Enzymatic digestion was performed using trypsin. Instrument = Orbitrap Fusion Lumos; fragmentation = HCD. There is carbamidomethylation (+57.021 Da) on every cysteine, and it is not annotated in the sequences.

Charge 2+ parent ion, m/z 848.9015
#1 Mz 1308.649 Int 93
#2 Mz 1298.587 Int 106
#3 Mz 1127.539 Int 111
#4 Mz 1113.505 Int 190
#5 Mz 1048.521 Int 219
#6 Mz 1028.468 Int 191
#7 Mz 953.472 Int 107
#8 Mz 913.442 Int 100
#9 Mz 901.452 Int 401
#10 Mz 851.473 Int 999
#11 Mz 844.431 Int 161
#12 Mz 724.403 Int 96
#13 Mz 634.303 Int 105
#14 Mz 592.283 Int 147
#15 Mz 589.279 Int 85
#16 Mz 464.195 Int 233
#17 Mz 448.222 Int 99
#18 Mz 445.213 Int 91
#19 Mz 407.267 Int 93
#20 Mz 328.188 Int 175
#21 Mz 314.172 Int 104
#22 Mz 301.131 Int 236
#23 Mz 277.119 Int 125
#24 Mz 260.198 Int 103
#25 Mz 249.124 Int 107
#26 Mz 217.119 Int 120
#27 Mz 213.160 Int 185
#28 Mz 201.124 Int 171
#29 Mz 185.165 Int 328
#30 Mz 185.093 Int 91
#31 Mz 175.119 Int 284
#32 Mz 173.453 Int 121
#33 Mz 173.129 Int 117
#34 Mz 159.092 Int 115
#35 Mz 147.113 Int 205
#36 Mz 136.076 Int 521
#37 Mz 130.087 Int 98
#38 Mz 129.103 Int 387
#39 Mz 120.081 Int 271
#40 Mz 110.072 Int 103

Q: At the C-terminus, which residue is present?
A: Arginine, symbol R.

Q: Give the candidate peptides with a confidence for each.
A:
1. VLDAGQCNDSYSLVR, probability 0.99

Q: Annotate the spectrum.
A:
y1	175.119
y6	724.403
y8	953.472
y9	1113.505
y11	1298.587
b2	213.160
b3	328.188
a2	185.165
imm(Y)	136.076

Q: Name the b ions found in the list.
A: b2 and b3.

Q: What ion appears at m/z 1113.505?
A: m/z 1113.505 is assigned as y9, that is, the last 9 residues (CNDSYSLVR), charge 1+.

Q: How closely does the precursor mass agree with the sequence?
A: The m/z calculates to 848.9016, so the error is -0.1 ppm.

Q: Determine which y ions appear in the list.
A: y1, y6, y8, y9 and y11.